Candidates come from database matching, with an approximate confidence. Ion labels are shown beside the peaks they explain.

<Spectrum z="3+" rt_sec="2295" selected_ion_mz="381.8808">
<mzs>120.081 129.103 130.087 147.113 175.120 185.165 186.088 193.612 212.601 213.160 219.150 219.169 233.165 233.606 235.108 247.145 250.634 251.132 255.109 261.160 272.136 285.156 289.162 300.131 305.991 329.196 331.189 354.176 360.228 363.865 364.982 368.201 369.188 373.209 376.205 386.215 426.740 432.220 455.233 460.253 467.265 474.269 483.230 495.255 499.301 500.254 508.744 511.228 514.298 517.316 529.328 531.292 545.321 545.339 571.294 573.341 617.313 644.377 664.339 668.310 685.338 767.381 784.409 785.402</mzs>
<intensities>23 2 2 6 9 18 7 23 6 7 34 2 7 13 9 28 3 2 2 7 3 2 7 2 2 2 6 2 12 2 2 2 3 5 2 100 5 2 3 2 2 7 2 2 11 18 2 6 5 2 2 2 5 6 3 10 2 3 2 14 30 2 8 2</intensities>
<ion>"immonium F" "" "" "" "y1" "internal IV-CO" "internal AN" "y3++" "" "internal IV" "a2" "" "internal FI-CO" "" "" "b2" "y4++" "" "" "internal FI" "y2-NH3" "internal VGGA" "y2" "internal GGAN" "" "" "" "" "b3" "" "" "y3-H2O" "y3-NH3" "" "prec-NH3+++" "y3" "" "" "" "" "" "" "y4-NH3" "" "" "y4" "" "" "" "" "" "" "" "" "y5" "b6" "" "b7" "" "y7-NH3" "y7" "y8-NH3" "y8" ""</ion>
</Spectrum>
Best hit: VFIVGGANPNR, 99%
Mods: none; Molecular formula: C51H82N16O14; Calculated mass: 1142.6196 Da; Mass error: +0.8 ppm; Intensity explained: 74%; Bonds covered: 8 of 10; Protein match: Rab9 effector protein with kelch motifs (RABEPK, Q7Z6M1); Taxon: Homo sapiens; Observed mass: 1142.621 Da; Stretches of unproven order: V1-F2

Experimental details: Sample: Homo sapiens. Protein cleavage by trypsin. Ion dissociation was performed by HCD.